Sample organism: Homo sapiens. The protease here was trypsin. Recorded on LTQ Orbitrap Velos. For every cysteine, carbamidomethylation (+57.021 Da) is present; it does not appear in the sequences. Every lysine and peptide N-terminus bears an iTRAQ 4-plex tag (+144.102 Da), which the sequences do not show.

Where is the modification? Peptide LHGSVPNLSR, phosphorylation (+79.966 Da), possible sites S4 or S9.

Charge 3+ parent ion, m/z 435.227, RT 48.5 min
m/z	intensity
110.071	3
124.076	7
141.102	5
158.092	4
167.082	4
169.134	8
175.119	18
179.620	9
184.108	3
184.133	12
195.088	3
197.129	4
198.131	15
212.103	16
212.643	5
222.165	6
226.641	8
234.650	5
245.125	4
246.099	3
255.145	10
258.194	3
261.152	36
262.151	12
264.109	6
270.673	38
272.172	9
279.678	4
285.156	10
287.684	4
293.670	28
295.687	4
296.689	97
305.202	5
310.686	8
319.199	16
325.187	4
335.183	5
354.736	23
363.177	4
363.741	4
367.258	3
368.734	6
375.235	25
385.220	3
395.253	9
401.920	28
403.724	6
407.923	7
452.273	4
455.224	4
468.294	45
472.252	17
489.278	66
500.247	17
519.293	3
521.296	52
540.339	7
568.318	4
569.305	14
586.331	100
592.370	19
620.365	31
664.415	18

The evidence from y5(2+) at 293.670, y4 at 489.278 and y5 at 586.331 fits S4 and not S9. Localized to S4: LHGS(+79.97)VPNLSR.

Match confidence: 99%
Ion assignments: 110.071 (immonium H), 158.092 (y1-NH3), 169.134 (int(VP-CO)), 175.119 (y1), 184.108 (int(PN-CO)), 195.088 (int(HG)), 197.129 (int(VP)), 198.131 (b2(2+)), 212.103 (int(PN)), 226.641 (b3(2+)), 245.125 (y2-NH3), 258.194 (b1), 261.152 (b4-H3PO4(2+)), 262.151 (y2), 285.156 (y5-NH3(2+)), 293.670 (y5(2+)), 310.686 (b5-H3PO4(2+)), 325.187 (int(PNL)), 367.258 (a2), 375.235 (y3), 395.253 (b2), 452.273 (b3), 472.252 (y4-NH3), 489.278 (y4), 521.296 (b4-H3PO4), 568.318 (y5-H2O), 569.305 (y5-NH3), 586.331 (y5), 620.365 (b5-H3PO4)